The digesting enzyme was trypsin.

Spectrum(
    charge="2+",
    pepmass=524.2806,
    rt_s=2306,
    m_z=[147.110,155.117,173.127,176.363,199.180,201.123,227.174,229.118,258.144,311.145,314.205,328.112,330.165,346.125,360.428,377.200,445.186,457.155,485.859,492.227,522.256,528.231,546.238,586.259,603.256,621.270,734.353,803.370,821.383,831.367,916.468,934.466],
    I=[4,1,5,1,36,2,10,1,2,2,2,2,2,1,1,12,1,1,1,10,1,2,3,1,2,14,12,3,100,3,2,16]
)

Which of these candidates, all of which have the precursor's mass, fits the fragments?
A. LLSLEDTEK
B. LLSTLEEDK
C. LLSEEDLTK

A (LLSLEDTEK). Matched b and y ions by option: 8 for A, 5 for B and 5 for C.

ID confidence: 99%
Marked peaks: 147.110 is y1 +K; 377.200 is y3 +TE; 492.227 is y4 +D; 621.270 is y5 +E; 734.353 is y6 +L; 821.383 is y7 +S; 934.466 is y8 +L; 227.174 is b2 +LL; 314.205 is b3 +S; 258.144 is y2-H2O; 603.256 is y5-H2O; 803.370 is y7-H2O; 199.180 is a2; 173.127 is int. LS-CO; 201.123 is int. LS; 328.112 is int. EDT-H2O; 330.165 is int. SLE; 346.125 is int. EDT